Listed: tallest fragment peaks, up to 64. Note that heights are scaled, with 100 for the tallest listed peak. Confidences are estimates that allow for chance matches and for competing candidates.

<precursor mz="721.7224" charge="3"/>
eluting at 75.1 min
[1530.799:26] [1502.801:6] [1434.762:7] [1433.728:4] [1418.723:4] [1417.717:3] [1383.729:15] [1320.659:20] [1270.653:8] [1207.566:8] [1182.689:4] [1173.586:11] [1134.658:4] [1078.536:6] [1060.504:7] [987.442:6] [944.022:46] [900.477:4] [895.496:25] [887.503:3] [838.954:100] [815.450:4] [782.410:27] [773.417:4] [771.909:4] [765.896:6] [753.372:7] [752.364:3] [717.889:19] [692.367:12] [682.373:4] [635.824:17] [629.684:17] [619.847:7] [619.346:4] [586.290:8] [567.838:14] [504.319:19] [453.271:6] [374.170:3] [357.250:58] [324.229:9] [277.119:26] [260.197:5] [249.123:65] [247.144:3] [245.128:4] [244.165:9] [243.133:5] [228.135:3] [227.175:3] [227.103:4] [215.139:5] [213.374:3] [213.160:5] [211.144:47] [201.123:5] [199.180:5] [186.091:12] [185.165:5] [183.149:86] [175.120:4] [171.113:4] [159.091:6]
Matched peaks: 838.954 is y14^2 | 183.149 is int(PI-CO) | 249.123 is a2 | 357.250 is y3 | 211.144 is int(PI) | 944.022 is y16^2 | 782.410 is y13^2 | 277.119 is b2 | 895.496 is y15^2 | 717.889 is y12^2 | 504.319 is y4 | 629.684 is y16^3 | 567.838 is y9^2 | 324.229 is int(PIL) | 1434.762 is y12 | 453.271 is int(EPIL) | 243.133 is int(LE) | 199.180 is int(IL-CO) | 260.197 is y2 | 185.165 is int(VI-CO) | 215.139 is int(LE-CO) | 213.160 is int(VI) | 245.128 is int(FP) | 1134.658 is y9 | 682.373 is y11^2 | 227.103 is int(EP) | 247.144 is int(FV) | 227.175 is int(IL) | 374.170 is b3
Peptide: FEPILEANDDRFVIFPIK [0.99]
Monoisotopic mass: 2162.1412 Da
Precursor error: +1.9 ppm
Bonds covered: 10 of 17
Precursor neutral mass: 2162.145 Da
Termini: one end was not made by the enzyme

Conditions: Sample species: Maribacter sp. MAR_2009_72. Sample details: strain: MAR_2009_72 (DSM 29384); material: cells; medium: HaHa_100V with 0.3 g/L casamino acids; treatment: galactose; dose: 2 g/L; time: harvest at OD600 0.25. Digestion was done with trypsin. Measured on Q Exactive HF (HCD).